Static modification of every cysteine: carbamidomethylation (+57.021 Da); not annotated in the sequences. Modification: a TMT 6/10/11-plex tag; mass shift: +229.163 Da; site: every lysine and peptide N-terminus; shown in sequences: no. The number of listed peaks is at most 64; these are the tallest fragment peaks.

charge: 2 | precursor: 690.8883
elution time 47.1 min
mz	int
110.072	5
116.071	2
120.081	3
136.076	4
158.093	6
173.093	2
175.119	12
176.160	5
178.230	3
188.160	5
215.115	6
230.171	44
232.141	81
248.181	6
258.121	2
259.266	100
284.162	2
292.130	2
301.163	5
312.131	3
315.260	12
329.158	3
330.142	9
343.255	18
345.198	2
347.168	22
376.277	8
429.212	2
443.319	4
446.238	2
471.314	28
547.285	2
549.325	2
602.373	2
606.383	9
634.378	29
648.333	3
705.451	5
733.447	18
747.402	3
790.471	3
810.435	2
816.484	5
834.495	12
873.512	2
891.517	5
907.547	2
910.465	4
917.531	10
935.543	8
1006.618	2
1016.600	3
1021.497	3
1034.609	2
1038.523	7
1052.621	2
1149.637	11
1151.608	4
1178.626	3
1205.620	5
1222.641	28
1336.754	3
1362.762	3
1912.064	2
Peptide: LQYVTTVN(+0.98)GR (confident)
PTMs: deamidation on N8; Theoretical neutral mass: 1379.7612 Da; Precursor error: +0.6 ppm; Share of listed intensity explained: 64%; Backbone bonds with an ion: 9 of 9; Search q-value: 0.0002; Protein's organism: Bacillus subtilis
Interpreted peaks:
y1: 175.119
y2: 232.141
y3: 347.168
y4: 446.238
y5: 547.285
y6: 648.333
y7: 747.402
y8: 910.465
y9: 1038.523
b1: 343.255
b2: 471.314
b3: 634.378
b4: 733.447
b5: 834.495
b6: 935.543
b7: 1034.609
b8: 1149.637
y1-NH3: 158.093
y2-NH3: 215.115
y3-H2O: 329.158
y3-NH3: 330.142
y4-NH3: 429.212
y9-NH3: 1021.497
b5-H2O: 816.484
b6-H2O: 917.531
b7-H2O: 1016.600
a1: 315.260
a2: 443.319
a3: 606.383
a4: 705.451
a6: 907.547
a7: 1006.618
QY internal: 292.130
Imm-Y: 136.076
tag ion: 230.171

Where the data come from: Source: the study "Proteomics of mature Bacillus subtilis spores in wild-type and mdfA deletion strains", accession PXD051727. The origin of the sample is Bacillus subtilis PY79. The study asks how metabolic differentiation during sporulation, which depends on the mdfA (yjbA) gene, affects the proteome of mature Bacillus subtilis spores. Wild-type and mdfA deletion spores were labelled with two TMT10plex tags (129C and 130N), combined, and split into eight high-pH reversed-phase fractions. The peptides result from digestion with trypsin. Run on Orbitrap Fusion.